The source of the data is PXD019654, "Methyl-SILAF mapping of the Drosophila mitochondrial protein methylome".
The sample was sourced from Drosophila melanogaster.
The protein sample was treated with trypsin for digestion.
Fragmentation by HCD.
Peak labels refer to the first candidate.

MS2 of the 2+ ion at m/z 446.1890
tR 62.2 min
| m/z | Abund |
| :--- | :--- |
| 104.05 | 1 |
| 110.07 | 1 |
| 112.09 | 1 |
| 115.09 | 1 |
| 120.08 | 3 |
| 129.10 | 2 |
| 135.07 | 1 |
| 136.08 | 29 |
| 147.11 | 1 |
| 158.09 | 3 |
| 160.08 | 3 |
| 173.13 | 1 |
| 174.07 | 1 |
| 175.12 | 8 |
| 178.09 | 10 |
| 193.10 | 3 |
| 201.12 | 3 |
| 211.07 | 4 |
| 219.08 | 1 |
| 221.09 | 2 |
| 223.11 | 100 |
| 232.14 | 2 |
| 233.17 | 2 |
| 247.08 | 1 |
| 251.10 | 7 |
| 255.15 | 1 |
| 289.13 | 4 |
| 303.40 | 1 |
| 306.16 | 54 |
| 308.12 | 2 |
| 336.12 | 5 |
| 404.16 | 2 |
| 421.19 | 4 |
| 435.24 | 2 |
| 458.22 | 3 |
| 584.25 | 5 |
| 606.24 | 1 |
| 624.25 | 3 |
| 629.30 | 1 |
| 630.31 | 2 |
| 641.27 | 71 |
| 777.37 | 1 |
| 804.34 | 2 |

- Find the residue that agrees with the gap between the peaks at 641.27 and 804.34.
  Gap of 163.07 observed, consistent with residue mass 163.06 for tyrosine (Y).

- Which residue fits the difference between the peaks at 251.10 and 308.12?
  A difference of 57.02 is observed; it matches glycine (G), residue mass 57.02.

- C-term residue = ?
  Arginine [R].

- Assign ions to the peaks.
  104.05 imm(M), 112.09 imm(R-NH3), 136.08 imm(Y), 158.09 y1-NH3+, 175.12 y1+, 193.10 internal YG-CO, 219.08 internal DM-CO, 221.09 internal YG, 223.11 a2+, 247.08 internal DM, 251.10 b2+, 289.13 y2-NH3+, 306.16 y2+, 308.12 b3+, 336.12 internal GYD, 404.16 y3-NH3+, 421.19 y3+, 584.25 y4+, 624.25 y5-NH3+, 641.27 y5+, 804.34 y6+

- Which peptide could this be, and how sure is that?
  SYGYDMR (secure, 99%)

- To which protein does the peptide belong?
  NADH dehydrogenase [ubiquinone] 1 alpha subcomplex subunit 10, mitochondrial (ND-42, P91929), residues 123 to 129.

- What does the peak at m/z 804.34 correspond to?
  m/z 804.34 = y6+; the last 6 residues (YGYDMR), charge 1+.

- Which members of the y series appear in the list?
  y1, y2, y3, y4, y5 and y6.

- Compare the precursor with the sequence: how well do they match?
  The m/z should be 446.1869 in theory, so the error is +4.7 ppm.